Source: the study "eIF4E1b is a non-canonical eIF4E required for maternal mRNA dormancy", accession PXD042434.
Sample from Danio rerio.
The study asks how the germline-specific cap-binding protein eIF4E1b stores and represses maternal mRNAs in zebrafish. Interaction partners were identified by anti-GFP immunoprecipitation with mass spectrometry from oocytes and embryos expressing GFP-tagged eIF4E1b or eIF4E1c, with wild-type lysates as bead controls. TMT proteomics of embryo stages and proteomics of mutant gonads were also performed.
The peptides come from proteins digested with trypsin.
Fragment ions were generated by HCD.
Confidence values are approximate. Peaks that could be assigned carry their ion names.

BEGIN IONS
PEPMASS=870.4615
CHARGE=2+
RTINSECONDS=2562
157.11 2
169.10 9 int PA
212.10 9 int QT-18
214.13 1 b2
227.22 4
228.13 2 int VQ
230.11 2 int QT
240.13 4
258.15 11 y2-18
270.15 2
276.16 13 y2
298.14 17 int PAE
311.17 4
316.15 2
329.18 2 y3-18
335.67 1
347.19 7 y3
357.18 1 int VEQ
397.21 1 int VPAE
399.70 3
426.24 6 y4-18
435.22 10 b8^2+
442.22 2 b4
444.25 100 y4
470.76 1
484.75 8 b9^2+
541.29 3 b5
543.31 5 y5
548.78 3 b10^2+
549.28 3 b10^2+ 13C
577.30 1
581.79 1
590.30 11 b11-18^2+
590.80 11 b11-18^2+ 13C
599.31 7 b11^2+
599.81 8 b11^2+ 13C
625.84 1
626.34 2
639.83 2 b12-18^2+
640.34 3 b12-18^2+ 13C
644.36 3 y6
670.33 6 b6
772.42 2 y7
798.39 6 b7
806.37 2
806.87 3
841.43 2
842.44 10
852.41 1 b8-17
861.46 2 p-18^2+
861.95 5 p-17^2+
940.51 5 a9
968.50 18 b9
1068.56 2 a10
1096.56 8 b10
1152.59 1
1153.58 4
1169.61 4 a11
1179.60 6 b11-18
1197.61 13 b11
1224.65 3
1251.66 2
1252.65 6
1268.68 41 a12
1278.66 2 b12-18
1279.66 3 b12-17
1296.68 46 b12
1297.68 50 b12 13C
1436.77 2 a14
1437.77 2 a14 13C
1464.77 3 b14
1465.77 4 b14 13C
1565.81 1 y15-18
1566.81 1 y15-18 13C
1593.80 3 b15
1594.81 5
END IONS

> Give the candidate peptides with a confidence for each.
  RGPMVEQAVQTVPAEK: almost certain

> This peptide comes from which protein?
Zgc:55673 protein (lsm14b, A8E580), residues 149 to 164.

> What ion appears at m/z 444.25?
m/z 444.25: y4, the last 4 residues (PAEK), charge 1+.